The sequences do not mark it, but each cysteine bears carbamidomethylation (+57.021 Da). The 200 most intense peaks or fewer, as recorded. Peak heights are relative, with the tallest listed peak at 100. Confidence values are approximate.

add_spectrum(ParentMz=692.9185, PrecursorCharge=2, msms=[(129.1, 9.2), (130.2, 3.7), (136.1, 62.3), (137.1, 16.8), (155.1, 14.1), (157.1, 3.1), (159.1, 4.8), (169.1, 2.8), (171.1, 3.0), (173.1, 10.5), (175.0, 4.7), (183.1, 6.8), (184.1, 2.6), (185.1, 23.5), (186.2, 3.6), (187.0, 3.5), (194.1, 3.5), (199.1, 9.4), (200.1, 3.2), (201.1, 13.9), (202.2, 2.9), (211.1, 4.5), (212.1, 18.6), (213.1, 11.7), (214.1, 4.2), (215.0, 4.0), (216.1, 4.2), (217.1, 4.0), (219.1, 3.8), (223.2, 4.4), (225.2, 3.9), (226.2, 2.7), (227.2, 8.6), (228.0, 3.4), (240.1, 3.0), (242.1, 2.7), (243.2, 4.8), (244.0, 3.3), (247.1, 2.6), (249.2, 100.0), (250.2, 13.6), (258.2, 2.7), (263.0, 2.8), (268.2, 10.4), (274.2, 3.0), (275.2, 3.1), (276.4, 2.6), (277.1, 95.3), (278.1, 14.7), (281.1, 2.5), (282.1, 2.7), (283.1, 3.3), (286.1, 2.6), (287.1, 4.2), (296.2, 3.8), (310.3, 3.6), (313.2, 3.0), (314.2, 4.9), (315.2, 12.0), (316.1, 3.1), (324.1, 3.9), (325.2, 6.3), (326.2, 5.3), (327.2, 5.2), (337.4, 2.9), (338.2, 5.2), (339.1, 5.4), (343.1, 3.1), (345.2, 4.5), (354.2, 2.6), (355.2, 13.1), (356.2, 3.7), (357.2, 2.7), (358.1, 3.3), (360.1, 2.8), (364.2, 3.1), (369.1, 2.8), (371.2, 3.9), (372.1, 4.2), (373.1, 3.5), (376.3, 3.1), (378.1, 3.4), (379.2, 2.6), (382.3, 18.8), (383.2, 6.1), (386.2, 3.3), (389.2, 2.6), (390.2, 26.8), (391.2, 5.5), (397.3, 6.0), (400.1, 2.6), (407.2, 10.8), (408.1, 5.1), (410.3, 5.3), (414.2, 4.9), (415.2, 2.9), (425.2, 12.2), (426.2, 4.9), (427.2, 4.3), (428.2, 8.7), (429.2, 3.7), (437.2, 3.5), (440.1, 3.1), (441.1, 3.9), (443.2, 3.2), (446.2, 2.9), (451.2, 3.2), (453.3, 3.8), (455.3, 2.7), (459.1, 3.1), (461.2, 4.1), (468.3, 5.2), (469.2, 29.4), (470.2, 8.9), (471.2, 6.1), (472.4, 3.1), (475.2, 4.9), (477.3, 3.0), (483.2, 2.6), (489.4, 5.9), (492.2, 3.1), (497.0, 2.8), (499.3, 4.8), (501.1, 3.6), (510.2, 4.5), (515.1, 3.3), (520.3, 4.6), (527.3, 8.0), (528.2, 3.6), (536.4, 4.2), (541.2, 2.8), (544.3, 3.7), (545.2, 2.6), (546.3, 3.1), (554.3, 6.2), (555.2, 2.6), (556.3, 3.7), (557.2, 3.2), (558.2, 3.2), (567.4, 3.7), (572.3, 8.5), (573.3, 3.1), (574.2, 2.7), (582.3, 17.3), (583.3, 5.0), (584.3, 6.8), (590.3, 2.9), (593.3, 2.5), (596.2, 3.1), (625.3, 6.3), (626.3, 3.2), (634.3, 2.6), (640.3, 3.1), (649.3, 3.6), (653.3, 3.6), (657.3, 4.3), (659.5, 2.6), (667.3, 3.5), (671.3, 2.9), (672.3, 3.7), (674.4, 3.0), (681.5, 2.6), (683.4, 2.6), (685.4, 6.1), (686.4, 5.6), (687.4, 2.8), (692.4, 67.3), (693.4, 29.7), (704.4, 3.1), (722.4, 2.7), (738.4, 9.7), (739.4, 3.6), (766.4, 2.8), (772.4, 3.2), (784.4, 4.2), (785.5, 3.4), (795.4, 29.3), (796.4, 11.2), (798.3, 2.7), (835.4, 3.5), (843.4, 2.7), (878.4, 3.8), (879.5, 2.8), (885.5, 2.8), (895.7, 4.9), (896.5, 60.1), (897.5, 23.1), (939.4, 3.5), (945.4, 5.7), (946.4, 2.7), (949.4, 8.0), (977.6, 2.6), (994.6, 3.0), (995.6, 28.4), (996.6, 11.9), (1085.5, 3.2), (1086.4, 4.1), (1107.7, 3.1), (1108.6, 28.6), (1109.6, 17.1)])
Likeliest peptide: YILVTGGVISGIGK(+8.01) (prob. 99%)
Chemical formula: C58[13C]6H109N13[15N]2O18
Monoisotopic mass: 1383.8217 Da
Precursor mass error: +0.5 ppm
Explained intensity: 39%
Residues whose order the peaks leave open: Y1-I2
Peaks accounted for:
y1: 155.1
y2: 212.1
a2: 249.2
b2: 277.1
y3: 325.2
b3-H2O: 372.1
y4: 382.3
y4+i: 383.2
b3: 390.2
b3+i: 391.2
y5: 469.2
y5+i: 470.2
b5-H2O: 572.3
b5-H2O+i: 573.3
y6: 582.3
y6+i: 583.3
b5: 590.3
b7: 704.4
y8: 738.4
y8+i: 739.4
y9: 795.4
y9+i: 796.4
y10: 896.5
y10+i: 897.5
y11-H2O: 977.6
y11: 995.6
y11+i: 996.6
y12: 1108.6
y12+i: 1109.6

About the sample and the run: Sampled organism(s): Homo sapiens. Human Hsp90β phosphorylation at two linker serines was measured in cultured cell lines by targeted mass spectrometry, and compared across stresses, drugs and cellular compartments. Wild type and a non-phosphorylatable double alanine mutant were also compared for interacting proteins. Instrument | Orbitrap Fusion. Fragment masses are of low resolution, good to about 0.5 m/z.